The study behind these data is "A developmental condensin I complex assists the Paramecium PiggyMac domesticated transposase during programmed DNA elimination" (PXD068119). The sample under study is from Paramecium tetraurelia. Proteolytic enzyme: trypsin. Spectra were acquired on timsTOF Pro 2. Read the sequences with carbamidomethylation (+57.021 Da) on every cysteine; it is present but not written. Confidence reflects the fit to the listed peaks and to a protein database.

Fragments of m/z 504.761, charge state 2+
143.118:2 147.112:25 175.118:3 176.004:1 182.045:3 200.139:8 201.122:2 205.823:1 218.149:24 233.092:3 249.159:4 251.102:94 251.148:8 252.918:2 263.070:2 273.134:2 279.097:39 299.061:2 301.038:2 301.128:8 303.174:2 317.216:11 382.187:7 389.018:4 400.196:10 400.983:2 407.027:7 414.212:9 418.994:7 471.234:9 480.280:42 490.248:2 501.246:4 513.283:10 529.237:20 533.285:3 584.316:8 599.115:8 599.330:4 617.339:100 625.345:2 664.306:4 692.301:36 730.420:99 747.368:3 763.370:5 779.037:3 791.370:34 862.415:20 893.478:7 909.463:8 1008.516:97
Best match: DYLHYVAK, very strong, 99%
Modifications: none
Explained intensity: 88%
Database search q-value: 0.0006
Observed mass: 1007.507 Da
Residues whose order the peaks leave open: none
Annotation: [(617.339, "y5"), (730.420, "y6"), (1008.516, "prec"), (251.102, "a2"), (480.280, "y4"), (279.097, "b2"), (692.301, "b5"), (791.370, "b6"), (147.112, "y1"), (218.149, "y2"), (529.237, "b4"), (862.415, "b7"), (317.216, "y3"), (400.196, "internal HYV"), (513.283, "internal LHYV"), (471.234, "internal HYVA"), (414.212, "internal YLH"), (251.148, "internal LH"), (200.139, "y2-H2O"), (301.128, "internal HY"), (893.478, "y7"), (763.370, "a6"), (664.306, "a5"), (501.246, "a4"), (273.134, "internal HY-CO"), (201.122, "y2-NH3")]